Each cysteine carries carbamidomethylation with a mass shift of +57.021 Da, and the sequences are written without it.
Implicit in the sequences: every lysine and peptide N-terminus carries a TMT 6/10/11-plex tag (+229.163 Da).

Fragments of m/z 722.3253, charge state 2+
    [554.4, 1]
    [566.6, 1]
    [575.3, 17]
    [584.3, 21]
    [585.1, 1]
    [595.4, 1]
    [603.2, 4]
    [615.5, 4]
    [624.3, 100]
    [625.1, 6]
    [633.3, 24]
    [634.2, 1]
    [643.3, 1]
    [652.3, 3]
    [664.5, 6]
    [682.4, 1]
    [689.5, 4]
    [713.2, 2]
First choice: RS[Phospho]RS[Phospho]IS[Phospho]LR
Reliability: low, 50%
Interpreted peaks: no assignments

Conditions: The sample derives from Homo sapiens. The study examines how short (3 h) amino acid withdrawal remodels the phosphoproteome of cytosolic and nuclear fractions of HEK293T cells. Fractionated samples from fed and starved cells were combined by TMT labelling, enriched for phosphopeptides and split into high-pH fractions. Recorded for this sample: strain: HEK293T; material: cells; extract: phosphopeptide enrichment (Fe-NTA); fraction: 2. The protease used was trypsin. MS2 spectra: CID, acquired on Orbitrap Fusion Lumos. MS2 resolution: low (0.5 m/z tolerance).